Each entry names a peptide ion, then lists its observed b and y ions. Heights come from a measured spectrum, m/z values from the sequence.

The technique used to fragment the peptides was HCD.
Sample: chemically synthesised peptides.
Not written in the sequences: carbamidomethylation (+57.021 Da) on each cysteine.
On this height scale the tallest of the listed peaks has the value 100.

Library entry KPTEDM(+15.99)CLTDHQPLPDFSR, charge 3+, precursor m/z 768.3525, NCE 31
175.119 5 y1
226.155 11 b2
262.151 1 y2
311.153 2 y5 2+
409.219 20 y3
524.246 2 y4
548.780 3 y9 2+
571.272 4 b5
621.299 24 y5
672.782 13 b11 2+
734.383 3 y6
736.811 15 b12 2+
831.436 100 y7
841.879 2 b14 2+
866.893 2 y14 2+
947.919 2 b16 2+
959.495 7 y8
988.927 2 y16 2+
991.422 1 b8
1039.451 3 y17 2+
1087.978 4 y18 2+
1092.470 1 b9
1096.553 4 y9
1207.497 7 b10
1211.580 1 y10
1312.628 3 y11
1344.556 4 b11

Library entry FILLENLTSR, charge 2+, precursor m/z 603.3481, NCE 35
175.119 4 y1
261.160 49 b2
262.151 4 y2
363.199 8 y3
374.244 12 b3
476.283 5 y4
590.326 23 y5
719.368 52 y6
832.452 59 y7
945.536 100 y8
1058.620 4 y9

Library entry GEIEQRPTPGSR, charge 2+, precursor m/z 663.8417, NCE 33
175.119 34 y1
187.071 16 b2
300.155 13 b3
385.717 5 y7 2+
416.225 29 y4
429.198 8 b4
449.746 100 y8 2+
557.257 3 b5
570.810 88 y10 2+
576.786 3 b11 2+
614.326 74 y6
713.358 27 b6
911.458 15 b8
1065.532 5 b10
1152.564 17 b11

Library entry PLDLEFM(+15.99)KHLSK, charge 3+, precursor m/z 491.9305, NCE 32
147.113 55 y1
211.144 53 b2
234.145 90 y2
242.648 7 y4 2+
306.695 4 y5 2+
326.171 84 b3
347.229 37 y3
380.213 6 y6 2+
439.255 22 b4
453.747 27 y7 2+
484.288 64 y4
518.268 22 y8 2+
568.298 35 b5
574.810 51 y9 2+
612.383 42 y5
620.823 6 b10 2+
632.324 100 y10 2+
664.339 8 b11 2+
688.866 81 y11 2+
715.366 15 b6
759.418 22 y6
862.401 2 b7
906.487 33 y7
990.496 8 b8
1035.529 20 y8
1127.555 3 b9
1148.613 5 y9
1263.640 3 y10

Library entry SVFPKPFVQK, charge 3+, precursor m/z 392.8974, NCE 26
147.113 11 y1
187.108 25 b2
275.171 5 y2
309.684 2 y5 2+
373.732 15 y6 2+
374.240 9 y3
422.258 50 y7 2+
495.792 100 y8 2+
521.308 2 y4
545.326 1 y9 2+
618.361 65 y5
746.456 15 y6
843.509 11 y7

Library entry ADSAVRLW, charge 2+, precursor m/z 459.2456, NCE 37
187.071 53 b2
205.097 16 y1
274.103 15 b3
318.181 14 y2
345.140 2 b4
474.282 43 y3
573.351 100 y4
600.310 9 b6
644.388 52 y5
731.420 100 y6
846.447 21 y7

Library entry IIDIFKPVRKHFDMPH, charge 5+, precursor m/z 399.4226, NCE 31
156.077 53 y1
227.175 2 b2
253.130 48 y2
323.636 2 y5 2+
342.202 6 b3
384.170 11 y3
392.166 4 y6 2+
421.885 12 y10 3+
464.584 9 y11 3+
499.197 8 y4
513.607 14 y12 3+
534.264 2 y8 2+
551.301 9 y13 3+
583.798 3 y9 2+
589.643 42 y14 3+
632.324 100 y10 2+
646.265 6 y5
696.372 19 y11 2+
769.906 20 y12 2+
783.324 3 y6
1263.641 2 y10

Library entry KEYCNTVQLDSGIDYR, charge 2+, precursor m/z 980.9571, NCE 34
175.119 16 y1
258.145 5 b2
338.182 100 y2
421.208 9 b3
453.209 8 y3
581.239 3 b4
623.315 5 y5
710.347 38 y6
825.374 14 y7
895.398 6 b7
938.458 16 y8
1066.516 24 y9
1165.585 15 y10
1251.567 3 b10
1266.632 8 y11
1380.675 8 y12
1540.706 2 y13

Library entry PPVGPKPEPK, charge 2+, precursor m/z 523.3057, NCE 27
147.113 3 y1
195.113 3 b2
244.166 95 y2
294.181 8 b3
351.203 4 b4
401.727 4 b8 2+
426.253 9 y8 2+
450.253 13 b9 2+
470.261 7 y4
474.779 81 y9 2+
576.350 10 b6
673.403 1 b7
695.409 4 y6
752.430 13 y7
802.446 100 b8
851.499 11 y8
948.551 18 y9

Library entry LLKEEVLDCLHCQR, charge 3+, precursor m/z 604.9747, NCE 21
175.119 6 y1
227.175 24 b2
300.637 7 y4 2+
303.178 3 y2
355.270 4 b3
437.195 22 y6 2+
463.208 9 y3
484.313 10 b4
494.708 7 y7 2+
550.786 3 b9 2+
551.250 13 y8 2+
600.267 15 y4
600.784 15 y9 2+
613.356 6 b5
665.306 18 y10 2+
675.858 9 b11 2+
712.424 3 b6
729.827 78 y11 2+
793.874 100 y12 2+
819.903 4 b13 2+
850.416 9 y13 2+
940.535 9 b8
988.409 3 y7

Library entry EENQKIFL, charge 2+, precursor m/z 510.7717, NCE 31
132.102 96 y1
259.092 20 b2
279.170 100 y2
373.135 9 b3
501.194 12 b4
520.349 27 y4
629.289 19 b5
648.408 9 y5
742.373 48 b6
762.451 15 y6
889.441 19 b7

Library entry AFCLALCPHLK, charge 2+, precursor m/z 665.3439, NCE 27
147.113 9 y1
219.113 16 b2
260.197 7 y2
379.143 62 b3
397.256 11 y3
492.228 12 b4
494.309 45 y4
556.291 45 y9 2+
563.265 17 b5
629.825 9 y10 2+
654.339 41 y5
676.349 10 b6
767.423 62 y6
836.379 4 b7
838.460 100 y7
951.544 55 y8
1070.491 4 b9
1111.575 31 y9
1183.575 4 b10

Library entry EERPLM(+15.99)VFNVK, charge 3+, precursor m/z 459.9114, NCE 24
147.113 7 y1
246.181 5 y2
254.150 2 y4 2+
303.684 6 y5 2+
360.224 13 y3
377.202 9 y6 2+
386.687 4 b6 2+
415.194 2 b3
482.270 4 y8 2+
507.293 60 y4
560.321 16 y9 2+
606.361 100 y5
624.842 8 y10 2+
625.330 9 b5
753.396 20 y6
772.366 3 b6
866.480 2 y7